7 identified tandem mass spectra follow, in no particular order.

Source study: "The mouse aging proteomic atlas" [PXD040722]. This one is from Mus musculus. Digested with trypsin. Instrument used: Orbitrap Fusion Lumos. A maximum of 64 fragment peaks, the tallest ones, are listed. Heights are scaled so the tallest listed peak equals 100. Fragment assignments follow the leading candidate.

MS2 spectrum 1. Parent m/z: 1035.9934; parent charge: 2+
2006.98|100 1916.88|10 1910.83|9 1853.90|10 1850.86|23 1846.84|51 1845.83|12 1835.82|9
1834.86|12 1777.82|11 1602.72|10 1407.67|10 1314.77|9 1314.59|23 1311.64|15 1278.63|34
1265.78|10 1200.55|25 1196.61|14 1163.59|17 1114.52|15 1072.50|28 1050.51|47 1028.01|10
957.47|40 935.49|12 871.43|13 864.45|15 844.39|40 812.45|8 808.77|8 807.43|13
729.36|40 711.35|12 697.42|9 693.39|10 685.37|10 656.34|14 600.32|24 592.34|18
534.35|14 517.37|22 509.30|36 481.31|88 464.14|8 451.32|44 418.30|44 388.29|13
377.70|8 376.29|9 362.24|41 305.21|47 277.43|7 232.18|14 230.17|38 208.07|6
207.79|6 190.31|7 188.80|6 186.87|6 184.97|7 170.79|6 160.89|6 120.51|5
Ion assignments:
451.32 y1 +K[+304.2071]
600.32 y2 +C[+45.9877]
729.36 y3 +E
844.39 y4 +D
957.47 y5 +I
1072.50 y6 +D
1200.55 y8 +GA
1314.59 y9 +N
362.24 b1 +[+304.2071]-G
509.30 b2 +F
656.34 b3 +M[+15.9949]
871.43 b5 +TN
1114.52 b8 +GAD
711.35 y3-18
592.34 b3-64
693.39 b4-64
807.43 b5-64
864.45 b6-64
935.49 b7-64
1050.51 b8-64
1278.63 b10-64
1407.67 b11-64
481.31 a2
305.21 whole tag
Plausible peptides: {"[+304.2071]-GFM[+15.9949]TNGADIDEC[+45.9877]K[+304.2071]": "90%"}
Organism: Mus musculus | Measured neutral mass: 2069.972 Da

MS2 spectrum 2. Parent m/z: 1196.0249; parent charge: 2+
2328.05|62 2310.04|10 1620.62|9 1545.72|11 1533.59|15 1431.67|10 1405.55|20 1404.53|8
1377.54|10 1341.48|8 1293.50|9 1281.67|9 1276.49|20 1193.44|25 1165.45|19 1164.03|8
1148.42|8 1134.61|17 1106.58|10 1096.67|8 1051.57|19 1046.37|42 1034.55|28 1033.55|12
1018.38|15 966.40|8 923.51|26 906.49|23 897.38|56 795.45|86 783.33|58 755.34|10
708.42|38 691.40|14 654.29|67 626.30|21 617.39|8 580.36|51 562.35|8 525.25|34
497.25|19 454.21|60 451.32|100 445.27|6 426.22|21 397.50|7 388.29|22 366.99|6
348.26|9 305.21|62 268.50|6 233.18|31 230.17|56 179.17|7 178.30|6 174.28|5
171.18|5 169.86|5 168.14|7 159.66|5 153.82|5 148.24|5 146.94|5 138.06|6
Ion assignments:
451.32 y1 +K[+304.2071]
580.36 y2 +E
708.42 y3 +Q
795.45 y4 +S
923.51 y5 +Q
1051.57 y6 +Q
454.21 b1 +[+304.2071]-C[+45.9877]
525.25 b2 +A
654.29 b3 +E
783.33 b4 +E
897.38 b5 +N
1046.37 b6 +C[+45.9877]
1193.44 b7 +F
562.35 y2-18
691.40 y3-17
906.49 y5-17
1033.55 y6-18
1034.55 y6-17
1134.61 y7-64
1276.49 b8-64
426.22 a1
497.25 a2
626.30 a3
755.34 a4
1018.38 a6
1165.45 a7
1164.03 prec-64(2+)
305.21 whole tag
Plausible peptides: {"[+304.2071]-C[+45.9877]AEENC[+45.9877]FM[+15.9949]QQSQEK[+304.2071]": "90%"}
Organism: Mus musculus | Measured neutral mass: 2390.035 Da

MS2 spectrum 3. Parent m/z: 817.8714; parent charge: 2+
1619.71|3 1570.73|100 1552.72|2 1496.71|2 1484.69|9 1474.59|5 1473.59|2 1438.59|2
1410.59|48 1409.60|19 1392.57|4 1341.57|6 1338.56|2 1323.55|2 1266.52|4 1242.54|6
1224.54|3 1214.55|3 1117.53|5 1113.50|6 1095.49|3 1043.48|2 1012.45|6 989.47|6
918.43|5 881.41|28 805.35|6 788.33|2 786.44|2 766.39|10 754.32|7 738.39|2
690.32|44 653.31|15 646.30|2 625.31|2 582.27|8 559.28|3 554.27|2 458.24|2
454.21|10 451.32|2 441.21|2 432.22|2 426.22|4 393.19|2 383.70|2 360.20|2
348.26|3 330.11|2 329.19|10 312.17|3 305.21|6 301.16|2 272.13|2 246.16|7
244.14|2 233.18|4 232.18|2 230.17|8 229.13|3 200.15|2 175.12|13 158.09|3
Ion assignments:
175.12 y1 +R
246.16 y2 +A
393.19 y3 +M[+15.9949]
754.32 y6 +MTE
454.21 b1 +[+304.2071]-C[+45.9877]
582.27 b2 +Q
653.31 b3 +A
766.39 b4 +L
881.41 b5 +D
1012.45 b6 +M
1113.50 b7 +T
1242.54 b8 +E
158.09 y1-17
229.13 y2-17
329.19 y3-64
458.24 y4-64
559.28 y5-64
690.32 y6-64
805.35 y7-64
918.43 y8-64
989.47 y9-64
1117.53 y10-64
1095.49 b7-18
1224.54 b8-18
426.22 a1
554.27 a2
625.31 a3
738.39 a4
1214.55 a8
305.21 whole tag
Plausible peptides: {"[+304.2071]-C[+45.9877]QALDMTEM[+15.9949]AR": "90%"}
Organism: Mus musculus | Measured neutral mass: 1633.728 Da

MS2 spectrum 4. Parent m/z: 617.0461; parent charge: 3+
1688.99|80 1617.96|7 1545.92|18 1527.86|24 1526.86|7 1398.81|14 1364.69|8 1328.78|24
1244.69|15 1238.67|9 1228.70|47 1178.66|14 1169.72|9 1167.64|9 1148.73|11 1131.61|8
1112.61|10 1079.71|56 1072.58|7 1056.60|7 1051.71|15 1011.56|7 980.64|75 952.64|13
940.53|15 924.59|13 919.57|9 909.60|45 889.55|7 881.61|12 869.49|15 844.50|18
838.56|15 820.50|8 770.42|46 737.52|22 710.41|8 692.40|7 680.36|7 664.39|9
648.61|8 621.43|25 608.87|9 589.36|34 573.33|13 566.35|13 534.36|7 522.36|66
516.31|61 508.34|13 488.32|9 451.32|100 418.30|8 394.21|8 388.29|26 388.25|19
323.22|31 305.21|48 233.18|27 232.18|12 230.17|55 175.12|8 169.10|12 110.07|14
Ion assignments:
451.32 y1 +K[+304.2071]
522.36 y2 +A
621.43 y3 +V
770.42 y4 +C[+45.9877]
869.49 y5 +V
940.53 y6 +A
1011.56 y7 +A
1112.61 y8 +T
737.52 b1 +[+304.2071]-K[+304.2071]
838.56 b2 +T
909.60 b3 +A
980.64 b4 +A
1079.71 b5 +V
1228.70 b6 +C[+45.9877]
664.39 b7(2+) +V
1398.81 b8 +A
881.61 a3
952.64 a4
1051.71 a5
305.21 whole tag
Plausible peptides: {"[+304.2071]-K[+304.2071]TAAVC[+45.9877]VAK[+304.2071]": "90%"}
Measured neutral mass: 1848.116 Da

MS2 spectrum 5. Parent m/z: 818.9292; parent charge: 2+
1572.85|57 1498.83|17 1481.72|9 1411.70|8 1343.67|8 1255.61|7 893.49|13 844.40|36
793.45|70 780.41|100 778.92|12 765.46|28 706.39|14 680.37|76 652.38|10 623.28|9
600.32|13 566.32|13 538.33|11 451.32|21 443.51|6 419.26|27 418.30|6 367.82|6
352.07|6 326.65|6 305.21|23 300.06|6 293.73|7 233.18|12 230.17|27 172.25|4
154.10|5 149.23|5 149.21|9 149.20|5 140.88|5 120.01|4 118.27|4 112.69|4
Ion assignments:
451.32 y1 +K[+304.2071]
600.32 y2 +C[+45.9877]
844.40 y4 +PM[+15.9949]
419.26 b1 +[+304.2071]-N
566.32 b2 +F
680.37 b3 +N
793.45 b4 +L
780.41 y4-64
893.49 y5-64
538.33 a2
652.38 a3
765.46 a4
305.21 whole tag
Plausible peptides: {"[+304.2071]-NFNLPM[+15.9949]C[+45.9877]K[+304.2071]": "90%"}
Organism: Mus musculus | Measured neutral mass: 1635.844 Da

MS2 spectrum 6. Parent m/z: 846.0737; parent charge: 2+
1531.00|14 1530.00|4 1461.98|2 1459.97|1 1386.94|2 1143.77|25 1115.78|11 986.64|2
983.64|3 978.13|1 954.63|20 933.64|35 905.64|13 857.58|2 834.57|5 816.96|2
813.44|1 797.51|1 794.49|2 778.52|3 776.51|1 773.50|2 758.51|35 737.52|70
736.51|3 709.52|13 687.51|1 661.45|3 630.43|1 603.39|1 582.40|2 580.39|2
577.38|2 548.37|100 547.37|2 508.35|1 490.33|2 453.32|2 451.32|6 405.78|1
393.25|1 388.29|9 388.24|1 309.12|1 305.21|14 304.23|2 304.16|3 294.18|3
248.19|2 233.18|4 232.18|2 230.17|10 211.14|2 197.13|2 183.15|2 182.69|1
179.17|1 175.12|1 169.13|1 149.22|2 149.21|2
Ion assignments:
451.32 y1 +K[TMTpro]
548.37 y2 +P
661.45 y3 +I
758.51 y4 +P
857.58 y5 +V
954.63 y6 +P
737.52 b1 +[TMTpro]-K[TMTpro]
834.57 b2 +P
933.64 b3 +V
1143.77 b5 +PI
709.52 a1
905.64 a3
1115.78 a5
169.13 PV-28 internal
183.15 PI-28 internal
197.13 PV internal
211.14 PI internal
294.18 PVP internal
305.21 whole tag
Plausible peptides: {"[TMTpro]-K[TMTpro]PVPIPK[TMTpro]": "95%"}
Monoisotopic mass: 1690.1327 Da | Bond coverage: 6 of 6 | Measured neutral mass: 1690.133 Da

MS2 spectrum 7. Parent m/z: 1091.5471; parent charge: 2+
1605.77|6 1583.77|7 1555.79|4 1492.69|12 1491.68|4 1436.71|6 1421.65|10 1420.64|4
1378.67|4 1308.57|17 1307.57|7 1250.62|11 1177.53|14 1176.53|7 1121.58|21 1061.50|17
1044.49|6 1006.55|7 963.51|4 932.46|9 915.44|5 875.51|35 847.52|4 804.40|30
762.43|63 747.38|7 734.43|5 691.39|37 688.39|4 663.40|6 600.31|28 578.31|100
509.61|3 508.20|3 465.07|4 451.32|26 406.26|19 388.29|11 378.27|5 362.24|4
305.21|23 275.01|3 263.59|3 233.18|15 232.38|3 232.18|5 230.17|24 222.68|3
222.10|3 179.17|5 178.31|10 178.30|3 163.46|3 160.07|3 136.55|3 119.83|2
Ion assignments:
451.32 y1 +K[+304.2071]
600.31 y2 +C[+45.9877]
747.38 y3 +F
804.40 y4 +G
932.46 y5 +Q
1061.50 y6 +E
1176.53 y7 +D
1307.57 y8 +M
1420.64 y9 +L
1491.68 y10 +A
406.26 b1 +[+304.2071]-T
578.31 b3 +GD
691.39 b4 +I
762.43 b5 +A
875.51 b6 +L
1006.55 b7 +M
1121.58 b8 +D
1250.62 b9 +E
1378.67 b10 +Q
378.27 a1
663.40 a4
734.43 a5
847.52 a6
305.21 whole tag
Plausible peptides: {"[+304.2071]-TGDIALMDEQGFC[+45.9877]K[+304.2071]": "90%"}
Organism: Mus musculus | Measured neutral mass: 2181.080 Da